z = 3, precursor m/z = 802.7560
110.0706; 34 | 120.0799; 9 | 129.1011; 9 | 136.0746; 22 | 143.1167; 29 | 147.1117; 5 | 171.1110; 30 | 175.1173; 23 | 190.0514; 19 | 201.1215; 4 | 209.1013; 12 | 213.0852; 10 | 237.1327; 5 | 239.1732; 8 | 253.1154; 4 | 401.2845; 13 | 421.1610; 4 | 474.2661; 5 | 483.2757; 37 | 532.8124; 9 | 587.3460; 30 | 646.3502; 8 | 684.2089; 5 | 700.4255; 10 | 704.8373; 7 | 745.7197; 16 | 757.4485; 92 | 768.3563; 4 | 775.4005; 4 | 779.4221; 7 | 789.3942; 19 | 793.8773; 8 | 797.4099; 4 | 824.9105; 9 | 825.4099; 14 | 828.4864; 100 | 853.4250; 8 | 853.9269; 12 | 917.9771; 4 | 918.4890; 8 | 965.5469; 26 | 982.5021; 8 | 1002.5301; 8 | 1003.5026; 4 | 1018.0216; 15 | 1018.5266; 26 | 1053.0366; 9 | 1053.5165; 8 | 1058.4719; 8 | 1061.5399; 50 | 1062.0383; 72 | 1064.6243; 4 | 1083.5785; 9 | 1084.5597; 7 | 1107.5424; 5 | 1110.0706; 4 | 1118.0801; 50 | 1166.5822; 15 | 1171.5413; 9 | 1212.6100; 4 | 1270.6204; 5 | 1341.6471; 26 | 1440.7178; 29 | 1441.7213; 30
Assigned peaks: 110.07 -> imm(H) | 143.12 -> a2 | 171.11 -> b2 | 175.12 -> y1 | 201.12 -> int(LS) | 209.10 -> int(HA) | 237.13 -> int(VH) | 401.28 -> y3 | 474.27 -> y9-H2O++ | 483.28 -> y9++ | 532.81 -> y10++ | 587.35 -> y5 | 700.43 -> y6 | 745.72 -> y20+++ | 757.45 -> y7 | 789.39 -> b14++ | 797.41 -> y14++ | 824.91 -> b15++ | 825.41 -> b15++ M+1 | 828.49 -> y8 | 853.43 -> b16++ | 853.93 -> b16++ M+1 | 917.98 -> y16++ | 965.55 -> y9 | 982.50 -> y17++ | 1018.02 -> y18++ | 1018.53 -> y18++ M+1 | 1053.04 -> y19-NH3++ | 1061.54 -> y19++ | 1062.04 -> y19++ M+1 | 1064.62 -> y10 | 1083.58 -> b10 | 1118.08 -> y20++ | 1212.61 -> b11 | 1341.65 -> b12 | 1440.72 -> b13 | 1441.72 -> b13 M+1
Sequence: AVLSAEQLRDEEVHAGLGELLR via the M+1 peak, 90%
Calculated mass: 2404.2710 Da
Intensity explained: 80%
Backbone bonds with an ion: 16 of 21
Protein's organism: Homo sapiens
Neutral mass: 2405.246 Da (M+1 peak)
Residues the ladder does not order: A1-V2, Q7-L8, R9-D10, G18-E19

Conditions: Derived from Homo sapiens. The peptides come from proteins digested with trypsin. The peptide ions were fragmented by HCD.